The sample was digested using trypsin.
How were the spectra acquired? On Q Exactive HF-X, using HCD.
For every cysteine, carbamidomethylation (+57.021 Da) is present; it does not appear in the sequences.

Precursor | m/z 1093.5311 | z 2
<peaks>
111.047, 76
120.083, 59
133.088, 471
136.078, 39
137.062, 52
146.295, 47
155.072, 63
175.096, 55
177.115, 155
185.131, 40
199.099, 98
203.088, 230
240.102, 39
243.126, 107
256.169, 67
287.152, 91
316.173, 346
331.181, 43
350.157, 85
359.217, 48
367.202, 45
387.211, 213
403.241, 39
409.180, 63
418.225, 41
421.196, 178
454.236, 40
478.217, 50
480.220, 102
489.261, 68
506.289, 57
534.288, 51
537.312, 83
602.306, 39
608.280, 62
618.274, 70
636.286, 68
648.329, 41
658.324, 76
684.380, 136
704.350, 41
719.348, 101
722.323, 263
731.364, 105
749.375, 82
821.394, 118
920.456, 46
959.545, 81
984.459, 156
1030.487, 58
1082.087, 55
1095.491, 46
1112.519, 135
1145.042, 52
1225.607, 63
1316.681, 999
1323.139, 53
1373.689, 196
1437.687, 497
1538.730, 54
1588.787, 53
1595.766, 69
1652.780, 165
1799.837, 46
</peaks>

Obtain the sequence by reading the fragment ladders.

From precursor m/z 1093.5311 and charge 2+, the neutral mass comes to 2185.048 Da.

y ions in order from the C-terminus, measured from water plus a proton (19.018):
y ion 409.180: +390.162 = an unresolved gap
y ion 480.220: +71.040 = A
y ion 608.280: +128.060 = Q
y ion 722.323: +114.043 = N
y ion 821.394: +99.071 = V
y ion 984.459: +163.065 = Y
y ion 1112.519: +128.060 = Q
y ion 1225.607: +113.088 = L/I
y ion 1437.687: +212.080 = possibly D + P
y ion 1538.730: +101.043 = T
y ion 1595.766: +57.036 = G
y ion 1652.780: +57.014 = G
y ion 1799.837: +147.057 = F
Remainder from the last y ion to MH+: 386.22 = an unresolved gap

Reading the b ions from the N-terminus, with a proton (1.007) as the start:
b2 203.088: +202.081 = possibly A + M, or T + T
b3 316.173: +113.085 = L/I
b4 387.211: +71.038 = A
b ion 648.329: +261.118 = possibly F + N
b ion 749.375: +101.046 = T

What the steps support is [202.081 Da]LAFGGT[212.080 Da]LQYVNQA[390.162 Da]; they leave the rest open. Each L may be isoleucine.

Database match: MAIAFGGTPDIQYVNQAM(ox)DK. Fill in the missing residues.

Gap 202.081 -> MA (202.078)
Gap 212.080 -> PD (212.080)
Gap 390.162 -> M(ox)DK (390.157)
Peptide mass: 2185.018 Da (calculated).

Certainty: 0.99
Fragment assignments: Imm-F (120.083), Imm-Y (136.078), internal-AI (185.131), b2 (203.088), internal-AIA (256.169), b3 (316.173), a4 (359.217), b4 (387.211), internal-AIAF (403.241), y3 (409.180), internal-PDIQ (454.236), y4 (480.220), y5 (608.280), b7 (648.329), y6-CH4SO (658.324), y12 2+ (719.348), y6 (722.323), b8-H2O (731.364), b8 (749.375), y7 (821.394), y8-CH4SO (920.456), y8 (984.459), y9-NH3 (1095.491), y9 (1112.519), y10 (1225.607), y12-CH4SO (1373.689), y12 (1437.687), y13 (1538.730), y15-CH4SO (1588.787), y14 (1595.766), y15 (1652.780), y16 (1799.837)